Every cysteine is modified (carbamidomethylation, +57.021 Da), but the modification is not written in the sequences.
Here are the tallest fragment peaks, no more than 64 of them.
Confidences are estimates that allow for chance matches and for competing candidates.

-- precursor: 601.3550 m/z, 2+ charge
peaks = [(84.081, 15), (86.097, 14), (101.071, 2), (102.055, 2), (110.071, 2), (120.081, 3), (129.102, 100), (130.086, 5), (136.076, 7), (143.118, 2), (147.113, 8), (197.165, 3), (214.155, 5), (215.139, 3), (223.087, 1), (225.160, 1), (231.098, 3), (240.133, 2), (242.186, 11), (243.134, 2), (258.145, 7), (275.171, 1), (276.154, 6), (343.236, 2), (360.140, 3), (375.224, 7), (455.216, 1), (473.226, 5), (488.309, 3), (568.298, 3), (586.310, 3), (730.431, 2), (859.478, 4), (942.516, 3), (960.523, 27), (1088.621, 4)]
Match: IKTEELLVEK, 0.99
Elemental formula: C54H96N12O18
Theoretical neutral mass: 1200.6966 Da
Precursor mass error: -0.9 ppm
Explained intensity: 84%
Bonds covered: 8 of 9
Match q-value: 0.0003
Neutral mass: 1200.695 Da
Residues the ladder does not order: E5-L6
Annotation: y1 +K (147.11); y2 +E (276.15); y3 +V (375.22); y4 +L (488.31); y6 +EL (730.43); y7 +E (859.48); y8 +T (960.52); y9 +K (1088.62); b2 +IK (242.19); b3 +T (343.24); y1-H2O (129.10); y1-NH3 (130.09); y2-H2O (258.15); y8-H2O (942.52); b2-NH3 (225.16); int(TEE) (360.14); int(TEEL) (473.23); imm K-NH3 (84.08); imm L/I (86.10); imm E (102.06)

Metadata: Sample from Verticillium dahliae JR2. The study examines how the transcription factor Vta3 of the tomato wilt fungus Verticillium dahliae controls virulence genes and the regulator Mtf1. For proteomics, GFP-Trap pull-downs from the wild type, a free-GFP strain and a Vta3-GFP strain tested whether Mtf1 co-purifies with Vta3. Conditions of this sample: strain: JR2; material: mycelium; medium: potato dextrose medium; time: 5 days growth; extract: GFP-Trap pull-down eluate. The digest was prepared with trypsin. The instrument used was Q Exactive HF. Where isotope peaks gave a fragment's charge, it was converted to its singly charged m/z.